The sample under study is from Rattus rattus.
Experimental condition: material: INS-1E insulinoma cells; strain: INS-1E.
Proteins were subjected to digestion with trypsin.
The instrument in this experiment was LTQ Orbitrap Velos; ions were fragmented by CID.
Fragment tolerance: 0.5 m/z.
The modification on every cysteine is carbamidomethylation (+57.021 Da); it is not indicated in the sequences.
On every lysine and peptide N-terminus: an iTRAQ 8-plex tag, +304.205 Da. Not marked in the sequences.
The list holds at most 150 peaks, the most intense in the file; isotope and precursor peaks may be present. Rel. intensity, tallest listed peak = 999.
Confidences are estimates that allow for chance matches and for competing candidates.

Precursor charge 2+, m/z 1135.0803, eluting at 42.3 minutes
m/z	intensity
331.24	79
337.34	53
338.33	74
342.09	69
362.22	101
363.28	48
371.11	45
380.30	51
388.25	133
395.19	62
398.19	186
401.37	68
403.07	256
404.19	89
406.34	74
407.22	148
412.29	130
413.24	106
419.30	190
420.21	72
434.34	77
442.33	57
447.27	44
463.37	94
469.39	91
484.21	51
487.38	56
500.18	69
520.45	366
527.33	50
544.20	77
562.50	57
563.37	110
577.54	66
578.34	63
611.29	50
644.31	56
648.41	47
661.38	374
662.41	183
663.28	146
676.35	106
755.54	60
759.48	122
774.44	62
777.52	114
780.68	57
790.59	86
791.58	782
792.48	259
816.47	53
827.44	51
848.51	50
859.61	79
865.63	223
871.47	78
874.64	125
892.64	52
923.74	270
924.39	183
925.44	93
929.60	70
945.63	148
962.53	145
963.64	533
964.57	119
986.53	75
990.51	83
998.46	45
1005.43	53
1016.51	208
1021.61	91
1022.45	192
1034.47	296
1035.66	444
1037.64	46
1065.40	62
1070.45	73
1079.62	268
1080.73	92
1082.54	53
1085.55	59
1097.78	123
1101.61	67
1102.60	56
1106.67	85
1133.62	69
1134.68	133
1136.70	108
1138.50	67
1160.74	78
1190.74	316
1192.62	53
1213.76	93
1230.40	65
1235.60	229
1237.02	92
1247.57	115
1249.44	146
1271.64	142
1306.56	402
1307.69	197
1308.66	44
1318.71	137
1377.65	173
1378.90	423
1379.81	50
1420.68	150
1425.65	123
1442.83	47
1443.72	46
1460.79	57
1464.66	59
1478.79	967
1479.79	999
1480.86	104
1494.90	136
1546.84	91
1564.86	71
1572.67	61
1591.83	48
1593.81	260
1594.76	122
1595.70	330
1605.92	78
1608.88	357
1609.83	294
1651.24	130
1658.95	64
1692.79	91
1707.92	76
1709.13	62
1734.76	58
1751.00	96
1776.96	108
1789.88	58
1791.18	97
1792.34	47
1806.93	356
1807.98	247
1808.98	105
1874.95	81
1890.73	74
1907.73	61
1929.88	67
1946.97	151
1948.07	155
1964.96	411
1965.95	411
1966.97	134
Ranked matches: {"GTGGVDTAAVGGVFDVSNADR": "high, 90%"}
PTMs: only the fixed ones; Precursor error: +7.6 ppm; Intensity explained: 48%
Fragment ions: b1+ 362.22, b2+ 463.37, b3+ 520.45, y5+ 562.50, b4+ 577.54, y6-NH3+ 644.31, a5+ 648.41, y6+ 661.38, y6+ isotope 662.41, b5+ 676.35, y7-NH3+ 759.48, b6+ 791.58, b6+ isotope 792.48, b7-H2O+ 874.64, b7+ 892.64, b8-H2O+ 945.63, b8+ 963.64, b8+ isotope 964.57, y9-NH3+ 1005.43, b9-H2O+ 1016.51, y9+ 1022.45, b9+ 1034.47, y10+ 1079.62, y10+ isotope 1080.73, b11+ 1190.74, y12+ 1235.60, b12+ 1247.57, y13+ 1306.56, y13+ isotope 1307.69, y14+ 1377.65, y15-H2O+ 1460.79, y15+ 1478.79, y15+ isotope 1479.79, y16+ 1593.81, y16+ isotope 1594.76, b15+ 1608.88, b15+ isotope 1609.83, y17+ 1692.79, b16+ 1707.92, b17-H2O+ 1776.96, y19-NH3+ 1789.88, y19+ 1806.93, y19+ isotope 1807.98